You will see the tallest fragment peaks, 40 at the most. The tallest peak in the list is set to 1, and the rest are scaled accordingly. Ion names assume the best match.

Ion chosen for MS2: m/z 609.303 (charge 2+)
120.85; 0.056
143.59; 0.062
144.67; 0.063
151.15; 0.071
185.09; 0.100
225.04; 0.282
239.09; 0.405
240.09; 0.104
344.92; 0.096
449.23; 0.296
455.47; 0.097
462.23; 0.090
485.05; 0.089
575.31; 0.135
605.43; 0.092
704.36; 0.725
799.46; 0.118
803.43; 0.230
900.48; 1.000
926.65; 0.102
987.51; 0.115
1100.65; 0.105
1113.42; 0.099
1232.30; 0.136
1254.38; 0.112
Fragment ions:
y(4)	462.23
y(5) +L	575.31
y(6) +E	704.36
y(7) +V	803.43
y(8) +P	900.48
y(9) +S	987.51
int SP	185.09
Peptide call: ETSPVELTGER (99%)
Modified residues: none; Elemental formula: C50H84N14O21; Theoretical neutral mass: 1216.5935 Da; Share of listed intensity explained: 50%; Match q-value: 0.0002

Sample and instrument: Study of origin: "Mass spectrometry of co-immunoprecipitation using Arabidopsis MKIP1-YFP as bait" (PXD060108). Source species: Arabidopsis thaliana. Soluble leaf proteins immunoprecipitated with anti-YFP µMACS beads; TCA precipitation, microwave trypsin digestion, optional Phoenix cleanup; nanoAcquity C18 90-min gradient, Q Exactive DDA top12 HCD; MaxQuant. Conditions of this sample: strain: Col-0; extract: anti-YFP co-immunoprecipitate. Proteolysis: trypsin. Spectra were acquired on Q Exactive. Fragment peaks have been charge-reduced to 1+ wherever their charge could be determined.